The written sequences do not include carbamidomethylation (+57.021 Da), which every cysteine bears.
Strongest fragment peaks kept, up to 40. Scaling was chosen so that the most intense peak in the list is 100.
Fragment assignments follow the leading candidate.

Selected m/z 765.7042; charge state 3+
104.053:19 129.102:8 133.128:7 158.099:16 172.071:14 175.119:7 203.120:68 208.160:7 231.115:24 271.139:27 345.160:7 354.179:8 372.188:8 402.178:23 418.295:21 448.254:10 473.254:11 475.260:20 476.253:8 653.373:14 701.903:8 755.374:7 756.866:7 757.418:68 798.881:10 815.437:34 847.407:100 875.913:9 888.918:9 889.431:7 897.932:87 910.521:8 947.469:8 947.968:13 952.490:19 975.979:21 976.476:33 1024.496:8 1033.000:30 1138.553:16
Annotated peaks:
y1 +R 175.119
y5 475.260
y8 +PKD 815.437
y9 +H 952.490
y11 +GE 1138.553
y14^2+ +EEL 755.374
y15^2+ +S 798.881
y16^2+ +P 847.407
y17^2+ +T 897.932
y18^2+ +V 947.469
y19^2+ +G 975.979
y20^2+ +N 1033.000
b2 +MV 231.115
b3 +N 345.160
b4 +G 402.178
y17-18^2+ 888.918
y17-17^2+ 889.431
y20-17^2+ 1024.496
a2 203.120
internal NG 172.071
internal VNG 271.139
internal NGVT 372.188
imm. M 104.053
y18^2+ isotope 947.968
y19^2+ isotope 976.476
Best match: MVNGVTPSEELGEHPKDAASAR
Probability: 0.99
Runners-up: none close
Modifications: none
Calculated monoisotopic mass: 2294.0961 Da
Matched intensity: 75%
Cleavages seen: 12 of 21
Source protein: Histone-lysine N-methyltransferase 2D (KMT2D, O14686)
Position in protein: 4638-4659

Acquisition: In terms of species, the sample is from Homo sapiens. Sample details: extract: whole proteome; method: triplex SILAC (light/medium/heavy), basic reversed-phase fractionation, Q Exactive; silac mix: light lenalidomide 1 uM, medium lenalidomide 10 uM, heavy DMSO; fraction: 16. The proteins had been digested by trypsin. Tandem mass spectra were obtained by HCD.